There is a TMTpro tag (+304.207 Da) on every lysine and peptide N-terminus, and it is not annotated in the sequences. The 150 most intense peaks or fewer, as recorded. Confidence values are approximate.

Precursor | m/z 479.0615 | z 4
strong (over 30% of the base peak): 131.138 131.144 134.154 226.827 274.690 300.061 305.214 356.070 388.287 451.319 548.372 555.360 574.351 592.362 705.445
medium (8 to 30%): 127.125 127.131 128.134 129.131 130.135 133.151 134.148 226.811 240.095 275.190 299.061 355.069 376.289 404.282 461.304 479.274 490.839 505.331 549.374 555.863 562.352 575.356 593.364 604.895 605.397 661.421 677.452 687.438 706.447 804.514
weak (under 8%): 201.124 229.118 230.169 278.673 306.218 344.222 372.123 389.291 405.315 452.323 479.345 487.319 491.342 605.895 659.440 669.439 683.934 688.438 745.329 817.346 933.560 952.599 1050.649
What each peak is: 127.125 reporter, 127.131 reporter, 128.134 reporter, 129.131 reporter, 130.135 reporter, 131.138 reporter, 131.144 reporter, 133.151 reporter, 134.148 reporter, 134.154 reporter, 201.124 int SL, 229.118 int VE, 274.690 y2^2, 275.190 y2^2+i, 305.214 intact tag, 306.218 intact tag+i, 376.289 a1, 404.282 b1, 451.319 y1, 452.323 y1+i, 487.319 b2-18, 490.839 y3^2, 491.342 y3^2+i, 505.331 b2, 548.372 y2, 549.374 y2+i, 555.360 y4^2, 555.863 y4^2+i, 562.352 int EK, 574.351 b3-18, 575.356 b3-18+i, 592.362 b3, 593.364 b3+i, 604.895 y5^2, 605.397 y5^2+i, 605.895 y5^2+2i, 661.421 int VEK, 677.452 a4, 687.438 b4-18, 688.438 b4-18+i, 705.445 b4, 706.447 b4+i, 804.514 b5, 933.560 b6
Proposed peptide: VTSLVEKPK
Probability: 99%
Molecular formula: C69[13C]21H156N14[15N]6O23
Monoisotopic mass: 1912.2179 Da
Precursor mass error: -0.5 ppm
Matched intensity: 75%
Bonds covered: 8 of 8
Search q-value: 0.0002
Measured neutral mass: 1912.217 Da
Order not fixed by the main ion series: none

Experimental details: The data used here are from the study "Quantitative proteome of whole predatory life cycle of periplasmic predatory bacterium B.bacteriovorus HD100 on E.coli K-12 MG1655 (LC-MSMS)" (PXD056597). Taxonomy: Bdellovibrio bacteriovorus HD100. Recorded for this sample: strain: HD100 and K-12 MG1655; material: cell pellet; genotype: wild type; medium: Ca/HEPES buffer. The sample was digested using trypsin. The spectra were recorded on Orbitrap Fusion Lumos.